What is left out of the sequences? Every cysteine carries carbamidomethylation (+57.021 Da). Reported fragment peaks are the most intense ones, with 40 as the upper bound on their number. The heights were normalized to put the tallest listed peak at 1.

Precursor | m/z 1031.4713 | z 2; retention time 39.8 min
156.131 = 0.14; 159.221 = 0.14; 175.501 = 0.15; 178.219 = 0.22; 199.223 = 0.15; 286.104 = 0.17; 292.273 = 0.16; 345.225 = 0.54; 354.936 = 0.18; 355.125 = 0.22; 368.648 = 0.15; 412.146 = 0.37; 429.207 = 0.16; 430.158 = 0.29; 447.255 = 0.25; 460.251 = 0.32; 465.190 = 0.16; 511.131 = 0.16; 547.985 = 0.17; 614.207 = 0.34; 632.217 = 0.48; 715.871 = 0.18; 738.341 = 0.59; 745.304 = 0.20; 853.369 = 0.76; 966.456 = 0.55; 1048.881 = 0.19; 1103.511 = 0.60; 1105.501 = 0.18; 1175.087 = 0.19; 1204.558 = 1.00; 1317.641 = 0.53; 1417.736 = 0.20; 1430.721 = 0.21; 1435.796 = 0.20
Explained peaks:
m/z 345.225: y3 +IGR
m/z 460.251: y4 +D
m/z 738.341: y6 +YD
m/z 853.369: y7 +D
m/z 966.456: y8 +I
m/z 1103.511: y9 +H
m/z 1204.558: y10 +T
m/z 1317.641: y11 +I
m/z 1430.721: y12 +I
m/z 715.871: y12²⁺
m/z 286.104: b3 +(pyro)-QSS
m/z 430.158: b5 +SG
m/z 632.217: b7 +SD
m/z 745.304: b8 +I
m/z 355.125: b4-H2O
m/z 412.146: b5-H2O
m/z 614.207: b7-H2O
Call: (pyro)-QSSSGSDIITHIDYDDIGR
Est. probability: 99%
PTMs: cyclisation to pyroglutamate on the N-terminus
Elemental formula: C86H132N24O35
Calculated monoisotopic mass: 2060.9287 Da
Precursor mass error: -0.3 ppm
Share of listed intensity explained: 70%
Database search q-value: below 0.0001
Neutral mass: 2060.928 Da
Order taken from the database: Q1-S3, S4-G5, S6-D7, Y14-D15, I17-R19

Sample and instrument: Species: Flavobacterium johnsoniae UW101. Recorded for this sample: strain: UW101; extract: SDS-PAGE gel bands, trypsin digest. The protease here was trypsin. The mass spectrometer was Orbitrap Fusion Lumos.